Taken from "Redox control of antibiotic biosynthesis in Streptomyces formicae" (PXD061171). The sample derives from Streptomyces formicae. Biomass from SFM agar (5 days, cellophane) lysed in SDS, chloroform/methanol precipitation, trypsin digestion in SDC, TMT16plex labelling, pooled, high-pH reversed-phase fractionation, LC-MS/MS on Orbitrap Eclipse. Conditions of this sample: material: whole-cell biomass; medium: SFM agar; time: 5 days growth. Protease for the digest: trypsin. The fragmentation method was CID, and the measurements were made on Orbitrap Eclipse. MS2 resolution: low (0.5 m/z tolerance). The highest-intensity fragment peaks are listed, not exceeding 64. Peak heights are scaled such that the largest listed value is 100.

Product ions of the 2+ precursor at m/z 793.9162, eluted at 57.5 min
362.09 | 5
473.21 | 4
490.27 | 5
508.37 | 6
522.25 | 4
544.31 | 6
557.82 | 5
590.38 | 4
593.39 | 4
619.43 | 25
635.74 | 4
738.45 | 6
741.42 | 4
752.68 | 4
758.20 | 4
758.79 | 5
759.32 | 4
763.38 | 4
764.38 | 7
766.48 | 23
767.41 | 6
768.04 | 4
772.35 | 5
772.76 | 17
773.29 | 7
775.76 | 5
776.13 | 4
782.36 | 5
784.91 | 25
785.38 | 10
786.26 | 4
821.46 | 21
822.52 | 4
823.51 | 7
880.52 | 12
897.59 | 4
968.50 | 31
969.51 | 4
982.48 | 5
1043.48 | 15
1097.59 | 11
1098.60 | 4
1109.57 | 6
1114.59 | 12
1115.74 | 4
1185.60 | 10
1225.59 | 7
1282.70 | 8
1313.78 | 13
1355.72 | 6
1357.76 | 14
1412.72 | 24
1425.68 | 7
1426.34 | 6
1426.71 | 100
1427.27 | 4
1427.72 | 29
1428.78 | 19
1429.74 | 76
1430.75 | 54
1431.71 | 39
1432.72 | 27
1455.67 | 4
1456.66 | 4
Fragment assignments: 544.31: y5 | 764.38: y7 | 821.46: y8 | 968.50: y9 | 1097.59: y10 | 1225.59: y11 | 490.27: b2 | 619.43: b3 | 766.48: b4 | 823.51: b5 | 880.52: b6 | 1043.48: b7 | 1114.59: b8 | 1185.60: b9 | 1313.78: b10 | 1412.72: b11 | 738.45: a4 | 784.91: precursor-H2O++ | 767.41: b4 isotope | 822.52: y8 isotope | 969.51: y9 isotope | 1098.60: y10 isotope | 1115.74: b8 isotope
Top hit: [TMTpro]-GQEFGGYAAQVR, secure
Calculated mass: 1585.8173 Da
Mass error: +0.3 ppm
Backbone bonds with an ion: 11 of 11
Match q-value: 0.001
Species: Streptomyces formicae
Peptide ends: one end was not made by the enzyme
Stretches of unproven order: none